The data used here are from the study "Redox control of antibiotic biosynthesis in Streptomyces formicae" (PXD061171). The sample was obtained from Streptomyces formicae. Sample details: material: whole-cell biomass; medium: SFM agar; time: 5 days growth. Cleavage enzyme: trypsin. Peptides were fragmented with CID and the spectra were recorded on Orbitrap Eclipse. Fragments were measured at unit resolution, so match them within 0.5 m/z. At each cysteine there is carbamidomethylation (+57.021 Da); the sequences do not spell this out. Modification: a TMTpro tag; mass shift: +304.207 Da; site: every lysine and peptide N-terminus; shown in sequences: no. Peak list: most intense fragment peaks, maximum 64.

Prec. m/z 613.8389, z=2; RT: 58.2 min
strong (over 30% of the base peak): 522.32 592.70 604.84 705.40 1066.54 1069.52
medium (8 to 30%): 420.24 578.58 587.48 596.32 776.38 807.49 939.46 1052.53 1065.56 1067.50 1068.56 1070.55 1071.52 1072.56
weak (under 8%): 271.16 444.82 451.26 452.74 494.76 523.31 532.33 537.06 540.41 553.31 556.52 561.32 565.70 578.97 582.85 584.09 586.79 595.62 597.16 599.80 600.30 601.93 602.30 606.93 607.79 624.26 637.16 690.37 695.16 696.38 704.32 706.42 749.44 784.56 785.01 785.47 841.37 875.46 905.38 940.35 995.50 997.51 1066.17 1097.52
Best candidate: DVADAYIR
Reliability: very high
Elemental formula: C48[13C]7H88N12[15N]2O17
Monoisotopic mass: 1225.6627 Da
Precursor mass error: +0.4 ppm
From protein: TadE-like domain-containing protein (KY5_4680, A0A291QDQ4)
Protein positions: 83-90
Ions assigned: y3 = 451.26, y4 = 522.32, y7 = 807.49, b1 = 420.24, b4 = 705.40, b5 = 776.38, b6 = 939.46, b7 = 1052.53, y2-NH3 = 271.16, y6-H2O = 690.37, prec-H2O^2 = 604.84, y4 13C = 523.31, b4 13C = 706.42, b6 13C = 940.35